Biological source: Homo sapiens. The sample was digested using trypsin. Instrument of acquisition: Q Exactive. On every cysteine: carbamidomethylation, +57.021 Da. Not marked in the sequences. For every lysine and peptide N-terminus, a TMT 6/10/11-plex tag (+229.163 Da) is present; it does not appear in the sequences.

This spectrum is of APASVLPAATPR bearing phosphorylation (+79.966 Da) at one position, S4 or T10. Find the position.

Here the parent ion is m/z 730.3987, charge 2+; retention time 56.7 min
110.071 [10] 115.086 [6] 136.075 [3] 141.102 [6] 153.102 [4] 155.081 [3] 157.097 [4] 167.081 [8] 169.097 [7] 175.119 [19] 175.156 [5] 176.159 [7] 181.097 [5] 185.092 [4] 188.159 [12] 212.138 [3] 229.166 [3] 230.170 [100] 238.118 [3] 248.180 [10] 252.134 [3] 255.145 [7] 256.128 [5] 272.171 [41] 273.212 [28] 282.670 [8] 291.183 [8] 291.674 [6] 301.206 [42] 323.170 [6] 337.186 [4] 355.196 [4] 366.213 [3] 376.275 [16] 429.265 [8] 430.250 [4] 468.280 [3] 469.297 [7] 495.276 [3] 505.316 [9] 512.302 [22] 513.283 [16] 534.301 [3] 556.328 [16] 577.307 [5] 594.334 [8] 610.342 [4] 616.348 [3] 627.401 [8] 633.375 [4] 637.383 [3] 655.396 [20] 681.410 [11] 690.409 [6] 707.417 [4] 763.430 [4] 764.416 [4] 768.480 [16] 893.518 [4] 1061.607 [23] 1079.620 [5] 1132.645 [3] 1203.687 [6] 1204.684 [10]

The signal assigned to b4 at 556.328, b5 at 655.396 and b6 at 768.480 is compatible with T10 and not with S4. The peptide is APASVLPAAT[+79.9663]PR; the site is T10.

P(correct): 0.99
Explained peaks: 175.12 (y1); 272.17 (y2); 301.21 (b1); 469.30 (b3); 556.33 (b4); 655.40 (b5); 768.48 (b6); 255.15 (y2-NH3); 594.33 (y6-H3PO4); 707.42 (y7-H3PO4); 893.52 (y9-H3PO4); 1061.61 (y11-H3PO4); 637.38 (b5-H2O); 273.21 (a1); 627.40 (a5); 681.41 (parent-H3PO4 2+); 238.12 (int. PAS-H2O); 256.13 (int. PAS); 355.20 (int. PASV); 468.28 (int. PASVL); 230.17 (intact tag)